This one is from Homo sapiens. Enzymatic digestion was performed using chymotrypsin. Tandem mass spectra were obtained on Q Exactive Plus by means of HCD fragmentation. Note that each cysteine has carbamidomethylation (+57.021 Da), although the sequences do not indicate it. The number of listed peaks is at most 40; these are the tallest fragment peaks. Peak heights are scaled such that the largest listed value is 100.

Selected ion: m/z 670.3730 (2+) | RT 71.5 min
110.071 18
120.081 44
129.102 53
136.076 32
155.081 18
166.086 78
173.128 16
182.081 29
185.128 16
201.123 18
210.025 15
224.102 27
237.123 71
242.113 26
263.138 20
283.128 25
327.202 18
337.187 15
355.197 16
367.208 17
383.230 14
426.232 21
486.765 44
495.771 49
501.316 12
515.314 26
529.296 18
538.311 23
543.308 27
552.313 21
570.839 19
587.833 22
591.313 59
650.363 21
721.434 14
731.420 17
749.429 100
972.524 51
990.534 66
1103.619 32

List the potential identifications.
KTHPSVVPGSIAF
Estimated probability: 0.99

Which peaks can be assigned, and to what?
{"y1+": 166.09, "y2+": 237.12, "y6+": 591.31, "b3+": 367.21, "b6+": 650.36, "b7+": 749.43, "b10+": 990.53, "b10++": 495.77, "b11+": 1103.62, "b11++": 552.31, "b12++": 587.83, "b7-H2O+": 731.42, "b10-H2O+": 972.52, "b10-H2O++": 486.77, "b11-H2O++": 543.31, "a7+": 721.43, "int. PG": 155.08, "int. SI-CO": 173.13, "int. IA": 185.13, "int. SI": 201.12, "int. PGS-H2O": 224.10, "int. PGS": 242.11, "int. PGSI": 355.20, "int. PSVV": 383.23, "int. PGSIA": 426.23, "imm H": 110.07, "imm F": 120.08}